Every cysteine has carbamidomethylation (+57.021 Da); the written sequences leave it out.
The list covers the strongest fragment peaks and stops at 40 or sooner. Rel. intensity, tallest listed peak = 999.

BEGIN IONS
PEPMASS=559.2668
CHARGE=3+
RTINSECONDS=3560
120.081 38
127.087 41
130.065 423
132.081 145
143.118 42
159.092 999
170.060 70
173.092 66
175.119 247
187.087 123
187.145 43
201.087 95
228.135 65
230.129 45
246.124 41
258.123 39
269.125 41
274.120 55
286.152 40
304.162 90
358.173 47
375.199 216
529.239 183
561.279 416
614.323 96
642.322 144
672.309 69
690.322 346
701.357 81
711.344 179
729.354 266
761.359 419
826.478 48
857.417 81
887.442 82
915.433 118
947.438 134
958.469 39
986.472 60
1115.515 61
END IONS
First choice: ERENLSWAEWAER, probability 99%
PTMs: none
Calculated mass: 1674.7750 Da
Bond coverage: 10 of 12
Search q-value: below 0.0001
Order taken from the database: E1-R2, E3-N4
Interpreted peaks:
ion	m/z
imm W	159.092
internal AE-CO	173.092
y1	175.119
internal AE	201.087
internal NL	228.135
internal WA-CO	230.129
internal SW-CO	246.124
internal WA	258.123
b2-NH3	269.125
internal SW	274.120
b2	286.152
y2	304.162
y3-NH3	358.173
y3	375.199
b4	529.239
y4	561.279
a5	614.323
b5	642.322
y5-H2O	672.309
y5	690.322
a6	701.357
b6-H2O	711.344
b6	729.354
y6	761.359
a7	887.442
b7	915.433
y7	947.438
b8	986.472
b9	1115.515

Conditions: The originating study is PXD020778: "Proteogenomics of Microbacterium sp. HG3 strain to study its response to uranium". The sample originates from Microbacterium sp. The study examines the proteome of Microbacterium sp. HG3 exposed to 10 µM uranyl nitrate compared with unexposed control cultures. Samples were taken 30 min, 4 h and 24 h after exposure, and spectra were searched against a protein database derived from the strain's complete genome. The sample: strain: HG3. For digestion, trypsin was used. Instrument: Q Exactive HF.